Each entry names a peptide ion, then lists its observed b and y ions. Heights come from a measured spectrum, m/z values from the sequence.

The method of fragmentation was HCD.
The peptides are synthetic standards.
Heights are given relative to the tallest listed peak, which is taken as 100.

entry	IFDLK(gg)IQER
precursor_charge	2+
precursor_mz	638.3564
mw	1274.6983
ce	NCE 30
m/e	int [%]	ion
175.119	20	y1+
261.160	19	b2+
304.162	13	y2+
376.187	36	b3+
432.220	22	y3+
450.767	11	y6++
489.271	6	b4+
508.280	13	y7++
545.304	49	y4+
581.814	37	y8++
731.409	11	b5+
787.442	40	y5+
900.526	24	y6+
1015.553	100	y7+
1162.621	21	y8+

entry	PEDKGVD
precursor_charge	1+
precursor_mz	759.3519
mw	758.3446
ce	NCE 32
m/e	int [%]	ion
227.103	34	b2+
342.130	61	b3+
418.230	45	y4+
470.225	100	b4+
527.246	76	b5+
533.257	32	y5+
626.314	85	b6+

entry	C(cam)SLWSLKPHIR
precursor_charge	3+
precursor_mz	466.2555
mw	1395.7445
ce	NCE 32
m/e	int [%]	ion
175.119	11	y1+
213.135	2	y3++
248.070	13	b2+
261.661	13	y4++
288.203	4	y2+
325.708	7	y5++
361.154	8	b3+
382.250	3	y6++
425.262	7	y3+
425.767	21	y7++
518.806	30	y8++
522.315	100	y4+
547.233	1	b4+
575.348	12	y9++
618.864	12	y10++
634.265	1	b5+
650.410	17	y5+
763.494	9	y6+
850.526	19	y7+
1036.605	3	y8+

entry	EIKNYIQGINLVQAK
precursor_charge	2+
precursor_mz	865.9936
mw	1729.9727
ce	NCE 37
m/e	int [%]	ion
147.113	58	y1+
218.150	82	y2+
346.208	97	y3+
371.229	15	b3+
445.277	100	y4+
473.753	4	b8++
485.272	49	b4+
558.361	34	y5+
648.335	32	b5+
672.404	62	y6+
744.930	7	y13++
761.419	14	b6+
785.488	7	y7+
842.509	86	y8+
889.478	5	b7+
946.499	12	b8+
970.568	42	y9+
1059.583	5	b9+
1083.652	45	y10+
1173.626	5	b10+
1246.715	31	y11+
1360.758	20	y12+

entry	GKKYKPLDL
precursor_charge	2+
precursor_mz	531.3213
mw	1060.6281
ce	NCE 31
m/e	int [%]	ion
132.102	13	y1+
186.124	94	b2+
247.129	34	y2+
314.219	18	b3+
351.719	5	b6++
360.213	5	y3+
408.261	50	b7++
438.763	39	y7++
457.266	99	y4+
465.774	100	b8++
477.282	30	b4+
502.811	12	y8++
585.361	28	y5+
605.377	21	b5+
702.430	4	b6+
748.424	62	y6+
815.514	18	b7+
876.519	88	y7+
930.541	9	b8+

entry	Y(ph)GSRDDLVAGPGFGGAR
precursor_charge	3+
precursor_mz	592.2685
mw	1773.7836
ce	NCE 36
m/e	int [%]	ion
175.119	12	y1+
301.058	1	b2+
303.178	4	y3+
331.174	62	y7++
359.685	7	y8++
360.199	34	y4+
387.626	4	b6++
493.703	1	b8++
507.267	31	y5+
544.192	3	b4+
564.289	74	y6+
659.219	8	b5+
661.342	69	y7+
718.363	59	y8+
774.245	91	b6+
789.400	74	y9+
887.329	100	b7+
986.398	35	b8+
1057.435	9	b9+
1114.456	13	b10+